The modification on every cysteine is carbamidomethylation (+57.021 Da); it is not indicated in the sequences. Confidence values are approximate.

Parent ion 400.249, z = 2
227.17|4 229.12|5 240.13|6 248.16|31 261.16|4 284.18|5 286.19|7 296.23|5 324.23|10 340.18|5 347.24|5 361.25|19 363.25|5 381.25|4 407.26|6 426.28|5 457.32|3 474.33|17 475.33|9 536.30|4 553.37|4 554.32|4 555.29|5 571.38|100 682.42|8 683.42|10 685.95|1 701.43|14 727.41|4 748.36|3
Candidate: DIIPLTK (0.65); alternatively DIPILTK (0.15); alternatively something else (0.20)
The order of two neighbouring residues is in doubt.
Measured neutral mass: 798.483 Da
Fragment annotation under the best match: 229.12 [b2], 248.16 [y2], 286.19 [y5++], 361.25 [y3], 553.37 [y5-H2O], 571.38 [y5]

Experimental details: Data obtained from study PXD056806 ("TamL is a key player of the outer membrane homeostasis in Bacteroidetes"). Sampled organism(s): Flavobacterium johnsoniae. Experimental condition: medium: CYE medium. Digestion protease: trypsin. Instrument of acquisition: timsTOF Pro.